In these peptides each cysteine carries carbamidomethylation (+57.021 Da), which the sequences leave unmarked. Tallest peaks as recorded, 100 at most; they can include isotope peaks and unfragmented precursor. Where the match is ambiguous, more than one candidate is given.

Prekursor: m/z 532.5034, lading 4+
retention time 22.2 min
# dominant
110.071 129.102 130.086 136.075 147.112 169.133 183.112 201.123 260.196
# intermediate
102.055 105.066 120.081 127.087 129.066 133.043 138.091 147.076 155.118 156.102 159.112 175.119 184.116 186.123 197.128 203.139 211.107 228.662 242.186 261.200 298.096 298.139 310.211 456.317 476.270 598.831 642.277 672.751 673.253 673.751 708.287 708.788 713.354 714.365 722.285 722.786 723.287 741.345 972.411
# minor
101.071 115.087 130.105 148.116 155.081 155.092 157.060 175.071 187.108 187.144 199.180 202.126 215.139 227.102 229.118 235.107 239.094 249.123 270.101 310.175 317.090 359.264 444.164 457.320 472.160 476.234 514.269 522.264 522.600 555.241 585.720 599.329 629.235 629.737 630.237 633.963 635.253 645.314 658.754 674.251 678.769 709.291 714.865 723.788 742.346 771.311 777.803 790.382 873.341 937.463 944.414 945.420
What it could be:
* EVSSCHCAPCRGNGVPVLK - strong, 90%
Monoisotopic mass: 2125.9819 Da
Precursor mass error: +1.2 ppm
From protein: Complement component C8 beta chain (C8B, A0A3Q2LBD1)
Location: 499-517
Protein's organism: Equus caballus
Fragment annotation:
* 102.055 = a1
* 110.071 = imm H
* 129.102 = y1-H2O
* 130.086 = y1-NH3
* 130.105 = y1-H2O M+1
* 133.043 = imm C(cam)
* 147.112 = y1
* 148.116 = y1 M+1
* 201.123 = a2
* 202.126 = a2 M+1
* 211.107 = b2-H2O
* 228.662 = y4++
* 229.118 = b2
* 242.186 = y2-H2O
* 260.196 = y2
* 261.200 = y2 M+1
* 298.139 = b3-H2O
* 310.211 = internal-PVL
* 359.264 = y3
* 456.317 = y4
* 457.320 = y4 M+1
* 472.160 = internal-SSCH
* 522.264 = y14+++
* 522.600 = y14+++ M+1
* 598.831 = y11++
* 599.329 = y11++ M+1
* 642.277 = internal-PCRGNG
* 714.365 = y13++
* 714.865 = y13++ M+1
* 777.803 = b14-H2O++

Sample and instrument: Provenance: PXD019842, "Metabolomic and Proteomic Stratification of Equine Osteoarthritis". The sample was obtained from Equus caballus. Digestion enzyme: trypsin. The mass spectrometer was Q Exactive.